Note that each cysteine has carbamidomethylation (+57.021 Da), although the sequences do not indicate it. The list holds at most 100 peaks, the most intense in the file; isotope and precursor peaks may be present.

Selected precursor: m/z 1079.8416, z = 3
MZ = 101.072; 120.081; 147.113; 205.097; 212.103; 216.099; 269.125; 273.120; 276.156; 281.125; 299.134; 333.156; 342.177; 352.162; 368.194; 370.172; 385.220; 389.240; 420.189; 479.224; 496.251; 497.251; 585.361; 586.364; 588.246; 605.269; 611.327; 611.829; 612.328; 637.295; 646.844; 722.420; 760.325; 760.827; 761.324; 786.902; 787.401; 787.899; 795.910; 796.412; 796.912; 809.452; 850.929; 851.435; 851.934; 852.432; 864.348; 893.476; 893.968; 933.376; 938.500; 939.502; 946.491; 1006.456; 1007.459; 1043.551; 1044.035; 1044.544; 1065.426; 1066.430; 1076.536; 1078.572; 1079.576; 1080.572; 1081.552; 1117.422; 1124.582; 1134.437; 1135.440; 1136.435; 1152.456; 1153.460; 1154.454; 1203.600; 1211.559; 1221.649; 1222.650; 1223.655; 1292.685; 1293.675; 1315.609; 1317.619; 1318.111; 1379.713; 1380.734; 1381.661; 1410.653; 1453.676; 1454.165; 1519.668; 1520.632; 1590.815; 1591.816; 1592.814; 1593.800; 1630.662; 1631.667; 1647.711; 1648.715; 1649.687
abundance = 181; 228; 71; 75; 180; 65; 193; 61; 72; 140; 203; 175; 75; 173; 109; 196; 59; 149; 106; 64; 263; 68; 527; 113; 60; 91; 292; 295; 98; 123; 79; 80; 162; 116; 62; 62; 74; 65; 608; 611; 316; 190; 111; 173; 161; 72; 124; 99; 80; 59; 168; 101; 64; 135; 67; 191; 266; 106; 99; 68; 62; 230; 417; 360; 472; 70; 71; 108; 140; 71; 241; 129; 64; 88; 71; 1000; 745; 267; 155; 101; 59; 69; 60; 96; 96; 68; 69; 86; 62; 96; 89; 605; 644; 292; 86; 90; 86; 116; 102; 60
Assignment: FGQSGGAGSDSNSPGNVQPNSAPSVESHPVLEK - 99%
Modified residues: none
Molecular formula: C135H209N41O52
Share of listed intensity explained: 73%
From protein: YTH domain-containing family protein 1 (YTHDF1, Q9BYJ9)
Residues: 338-370
Protein's organism: Homo sapiens
Residues whose order the peaks leave open: F1-G2, G5-A7, G8-D10, S11-N12, P14-Q18, P19-N20, P23-V25, P29-V30
Peak labels: 101.072 Q immonium, 120.081 F immonium, 147.113 y1, 205.097 b2, 212.103 internal PN, 216.099 internal QS, 269.125 internal PGN, 273.120 internal GQS, 276.156 y2, 281.125 internal NSP-H2O, 299.134 internal NSP, 333.156 b3, 342.177 internal NVQ, 368.194 internal PGNV, 370.172 internal PNSA, 389.240 y3, 420.189 b4, 496.251 internal PGNVQ, 497.251 internal PGNVQ isotope, 585.361 y5, 586.364 y5 isotope, 588.246 b7-NH3, 605.269 b7, 611.327 y11^2+, 611.829 y11^2+ isotope, 612.328 y11^2+ 2nd isotope, 637.295 internal PSVESH, 646.844 y12^2+, 722.420 y6, 786.902 y15-H2O^2+, 787.401 y15-NH3^2+, 787.899 y15-NH3^2+ isotope, 795.910 y15^2+, 796.412 y15^2+ isotope, 796.912 y15^2+ 2nd isotope, 809.452 y7, 850.929 y16-H2O^2+, 851.435 y16-H2O^2+ isotope, 851.934 y16-H2O^2+ 2nd isotope, 852.432 y16-H2O^2+ 3rd isotope, 864.348 b10, 933.376 b11-H2O, 938.500 y8, 939.502 y8 isotope, 1065.426 b12, 1066.430 b12 isotope, 1134.437 b13-H2O, 1135.440 b13-H2O isotope, 1136.435 b13-H2O 2nd isotope, 1152.456 b13, 1153.460 b13 isotope, 1154.454 b13 2nd isotope, 1221.649 y11, 1222.650 y11 isotope, 1223.655 y11 2nd isotope, 1292.685 y12, 1379.713 y13, 1590.815 y15, 1591.816 y15 isotope, 1592.814 y15 2nd isotope, 1630.662 b18-NH3, 1631.667 b18-NH3 isotope, 1647.711 b18, 1648.715 b18 isotope

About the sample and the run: Biological source: Homo sapiens. Fragmentation | HCD.